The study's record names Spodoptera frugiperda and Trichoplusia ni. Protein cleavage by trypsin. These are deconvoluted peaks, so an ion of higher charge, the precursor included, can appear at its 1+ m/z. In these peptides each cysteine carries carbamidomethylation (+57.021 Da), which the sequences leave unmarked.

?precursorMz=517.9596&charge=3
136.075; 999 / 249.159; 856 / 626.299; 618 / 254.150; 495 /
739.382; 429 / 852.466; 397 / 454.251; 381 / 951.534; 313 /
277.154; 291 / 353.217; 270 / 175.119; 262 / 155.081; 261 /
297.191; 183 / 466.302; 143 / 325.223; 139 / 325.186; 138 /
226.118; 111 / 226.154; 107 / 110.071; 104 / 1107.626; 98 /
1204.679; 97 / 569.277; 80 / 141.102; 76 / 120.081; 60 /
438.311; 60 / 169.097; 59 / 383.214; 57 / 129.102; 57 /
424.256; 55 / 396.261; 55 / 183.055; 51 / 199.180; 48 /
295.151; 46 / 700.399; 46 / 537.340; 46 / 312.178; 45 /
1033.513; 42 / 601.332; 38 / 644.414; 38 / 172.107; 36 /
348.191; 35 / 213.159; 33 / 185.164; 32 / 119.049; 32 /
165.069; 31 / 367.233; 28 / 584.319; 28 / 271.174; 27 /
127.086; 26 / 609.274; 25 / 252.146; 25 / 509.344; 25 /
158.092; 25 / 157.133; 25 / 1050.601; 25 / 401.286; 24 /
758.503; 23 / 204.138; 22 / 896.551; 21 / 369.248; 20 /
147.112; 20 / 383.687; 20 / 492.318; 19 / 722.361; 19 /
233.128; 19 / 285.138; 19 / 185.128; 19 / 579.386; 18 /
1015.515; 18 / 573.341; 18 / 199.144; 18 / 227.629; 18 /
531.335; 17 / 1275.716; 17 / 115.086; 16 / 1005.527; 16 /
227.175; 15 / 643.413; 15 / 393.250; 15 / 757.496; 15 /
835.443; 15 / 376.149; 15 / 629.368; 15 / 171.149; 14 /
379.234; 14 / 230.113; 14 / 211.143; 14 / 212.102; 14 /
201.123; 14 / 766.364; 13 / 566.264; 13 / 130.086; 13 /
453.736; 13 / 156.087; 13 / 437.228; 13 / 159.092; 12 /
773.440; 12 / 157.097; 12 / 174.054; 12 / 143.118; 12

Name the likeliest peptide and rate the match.
YIAPGVVLIGDAAHR, probability 0.99

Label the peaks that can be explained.
Imm-Y	136.075
a2	249.159
y6	626.299
PGV internal	254.150
y7	739.382
y8	852.466
y4	454.251
y9	951.534
b2	277.154
PGVV internal	353.217
y1	175.119
PG internal	155.081
PGVVL internal	466.302
APGV internal	325.186
APG internal	226.118
Imm-H	110.071
y11	1107.626
y12	1204.679
y5	569.277
AP-CO internal	141.102
AP internal	169.097
y3	383.214
GV-CO internal	129.102
LI-CO internal	199.180
y2-NH3	295.151
b7	700.399
y2	312.178
b6	601.332
b3	348.191
VL internal	213.159
VL-CO internal	185.164
PG-CO internal	127.086
y6-NH3	609.274
y1-NH3	158.092
IA-CO internal	157.133
y10	1050.601
GVVL internal	369.248
y7-NH3	722.361
IA internal	185.128
PGVVLI internal	579.386
a6	573.341
VV internal	199.144
y4^2+	227.629
y13	1275.716
LI internal	227.175
y8-NH3	835.443
VV-CO internal	171.149
y4-NH3	437.228
GV internal	157.097

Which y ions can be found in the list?
y1, y2, y3, y4, y5, y6, y7, y8, y9, y10, y11, y12 and y13.